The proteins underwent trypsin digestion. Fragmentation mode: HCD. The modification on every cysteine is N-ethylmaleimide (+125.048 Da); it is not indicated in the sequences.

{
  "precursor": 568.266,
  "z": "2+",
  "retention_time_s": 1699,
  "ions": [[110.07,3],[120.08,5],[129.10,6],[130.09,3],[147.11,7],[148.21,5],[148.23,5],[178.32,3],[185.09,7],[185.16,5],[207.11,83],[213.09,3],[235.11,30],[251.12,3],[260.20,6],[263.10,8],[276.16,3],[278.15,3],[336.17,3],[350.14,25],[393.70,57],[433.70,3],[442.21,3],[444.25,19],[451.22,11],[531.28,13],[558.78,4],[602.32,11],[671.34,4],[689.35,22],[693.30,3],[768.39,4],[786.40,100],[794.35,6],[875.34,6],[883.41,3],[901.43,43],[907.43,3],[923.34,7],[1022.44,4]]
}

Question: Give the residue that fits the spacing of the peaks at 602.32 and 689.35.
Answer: The interval measures 87.03 and matches serine (S), residue mass 87.03.

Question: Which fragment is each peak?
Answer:
147.11 y1 +K
276.16 y2 +E
444.25 y4 +PA
531.28 y5 +S
602.32 y6 +A
689.35 y7 +S
786.40 y8 +P
393.70 y8^2
901.43 y9 +D
451.22 y9^2
235.11 b2 +SF
350.14 b3 +D
129.10 y1-18
130.09 y1-17
671.34 y7-18
336.17 y7-18^2
768.39 y8-18
883.41 y9-18
442.21 y9-18^2
207.11 a2
185.09 int PS
213.09 int DP
263.10 int FD
120.08 imm(F)

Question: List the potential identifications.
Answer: SFDPSASPAEK - near certain

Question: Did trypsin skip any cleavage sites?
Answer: No site was missed.

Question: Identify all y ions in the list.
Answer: y1, y2, y4, y5, y6, y7, y8 and y9.

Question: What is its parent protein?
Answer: BY PROTMAP: gi|647397055|emb|CDR39823.1| RHTO0S04e10198g1_1 [Rhodosporidium toruloides] (FGENESH: predicted gene_1.416, A0A0K3C7T5, Rhodotorula toruloides), residues 31 to 41 (not unique: other genes encoding it, 2).